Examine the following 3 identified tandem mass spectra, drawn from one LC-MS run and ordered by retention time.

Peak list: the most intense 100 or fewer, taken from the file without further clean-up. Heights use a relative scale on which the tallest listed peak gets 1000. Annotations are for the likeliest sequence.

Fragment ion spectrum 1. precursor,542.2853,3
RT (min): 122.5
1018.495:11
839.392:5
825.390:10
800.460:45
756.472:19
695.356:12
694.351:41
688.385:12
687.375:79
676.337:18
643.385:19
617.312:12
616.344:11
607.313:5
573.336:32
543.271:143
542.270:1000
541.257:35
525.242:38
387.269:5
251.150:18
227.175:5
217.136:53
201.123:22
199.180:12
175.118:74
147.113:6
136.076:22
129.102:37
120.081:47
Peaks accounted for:
y1 +R	175.118
y3 +VI	387.269
y5 +GE	573.336
y6 +N	687.375
y7 +L	800.460
b2 +HI	251.150
b5 +IEN	607.313
b6 +S	694.351
b7 +M	825.390
b6-H2O	676.337
int. II-CO	199.180
int. II	227.175
y6+i	688.385
b6+i	695.356
Best match: HIIENSMLNGEVIR
Probability correct: 99%
Elemental formula: C69H117N21O22S
Intensity explained: 20%
Order not shown by the fragments: H1-I2, I3-N5, G10-E11, V12-I13

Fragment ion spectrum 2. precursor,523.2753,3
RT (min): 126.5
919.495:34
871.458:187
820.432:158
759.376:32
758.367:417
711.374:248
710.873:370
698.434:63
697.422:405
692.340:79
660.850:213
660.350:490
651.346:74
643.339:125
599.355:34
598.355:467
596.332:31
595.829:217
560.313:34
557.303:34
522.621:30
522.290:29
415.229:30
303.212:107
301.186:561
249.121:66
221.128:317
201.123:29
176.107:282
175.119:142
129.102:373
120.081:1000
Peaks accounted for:
y1 +R	175.119
y2 +K	303.212
y5 +EME	692.340
y6 +K	820.432
y7 +V	919.495
y9(2+) +SL	560.313
y10(2+) +A	595.829
y11(2+) +E	660.350
y12(2+) +T	710.873
b2 +FT	249.121
y3-NH3	415.229
y11-H2O(2+)	651.346
a2	221.128
int. SL	201.123
F immonium	120.081
y10(2+)+i	596.332
y11(2+)+i	660.850
y12(2+)+i	711.374
Best match: FTEASLVKEMEKR
Probability correct: 99%
Elemental formula: C68H114N18O22S
Intensity explained: 54%
Order not shown by the fragments: S5-L6, E9-E11

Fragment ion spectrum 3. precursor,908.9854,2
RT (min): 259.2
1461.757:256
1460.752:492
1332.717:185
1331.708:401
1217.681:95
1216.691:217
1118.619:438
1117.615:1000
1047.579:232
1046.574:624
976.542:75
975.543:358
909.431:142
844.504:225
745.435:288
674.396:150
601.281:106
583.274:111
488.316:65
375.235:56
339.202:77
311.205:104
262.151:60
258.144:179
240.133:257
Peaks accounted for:
y2 +SR	262.151
y3 +L	375.235
y4 +L	488.316
y5 +W	674.396
y6 +A	745.435
y7 +V	844.504
y8 +M	975.543
y9 +A	1046.574
y10 +A	1117.615
y11 +V	1216.691
y12 +D	1331.708
y13 +E	1460.752
b3 +VGT	258.144
b6 +VED	601.281
b3-H2O	240.133
b4-H2O	339.202
b6-H2O	583.274
y8+i	976.542
y9+i	1047.579
y10+i	1118.619
y12+i	1332.717
y13+i	1461.757
Best match: VGTVEDVAAMVAWLLSR
Probability correct: 99%
Elemental formula: C81H133N21O24S
Intensity explained: 94%
Order not shown by the fragments: V1-T3, S16-R17

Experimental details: Sample source (organism): Pseudomonas putida KT2440. Sample details: strain: PaW85 (KT2440 isogenic); material: whole cells; genotype: wild type; medium: M9 glucose + casamino acids; time: mid-log phase. Proteolytic enzyme: trypsin. These spectra were measured on LTQ Orbitrap XL.